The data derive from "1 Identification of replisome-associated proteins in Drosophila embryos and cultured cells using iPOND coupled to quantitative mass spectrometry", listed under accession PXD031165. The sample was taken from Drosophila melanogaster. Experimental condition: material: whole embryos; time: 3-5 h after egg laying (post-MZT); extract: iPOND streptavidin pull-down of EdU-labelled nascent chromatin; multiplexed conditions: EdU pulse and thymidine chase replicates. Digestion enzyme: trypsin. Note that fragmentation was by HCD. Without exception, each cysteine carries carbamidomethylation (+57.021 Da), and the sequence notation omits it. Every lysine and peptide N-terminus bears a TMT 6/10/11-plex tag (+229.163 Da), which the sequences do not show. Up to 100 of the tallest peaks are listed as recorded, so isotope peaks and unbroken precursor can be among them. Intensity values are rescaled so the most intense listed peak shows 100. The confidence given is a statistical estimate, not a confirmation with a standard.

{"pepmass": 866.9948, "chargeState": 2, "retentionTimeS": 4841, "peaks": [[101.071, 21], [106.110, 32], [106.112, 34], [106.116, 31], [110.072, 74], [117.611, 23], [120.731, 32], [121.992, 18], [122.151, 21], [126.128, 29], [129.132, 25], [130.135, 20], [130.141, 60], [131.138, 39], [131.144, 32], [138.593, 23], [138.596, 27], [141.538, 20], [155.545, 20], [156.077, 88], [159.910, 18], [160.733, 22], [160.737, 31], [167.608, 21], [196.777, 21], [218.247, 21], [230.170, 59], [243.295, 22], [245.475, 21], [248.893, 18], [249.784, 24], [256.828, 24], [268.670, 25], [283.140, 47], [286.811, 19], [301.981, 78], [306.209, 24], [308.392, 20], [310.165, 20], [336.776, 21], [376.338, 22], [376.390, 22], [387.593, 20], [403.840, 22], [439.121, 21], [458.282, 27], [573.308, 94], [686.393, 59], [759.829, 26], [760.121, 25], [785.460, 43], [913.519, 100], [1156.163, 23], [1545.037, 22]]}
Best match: VEDIVQIVPGQVAH (65%); else none of these (35%)
Peaks accounted for:
101.071,imm(Q)
110.072,imm(H)
126.128,tag reporter
129.132,tag reporter
130.135,tag reporter
130.141,tag reporter
131.138,tag reporter
131.144,tag reporter
156.077,y1
230.170,tag ion
283.140,internal PGQ
458.282,b2
573.308,b3
686.393,b4
785.460,b5
913.519,b6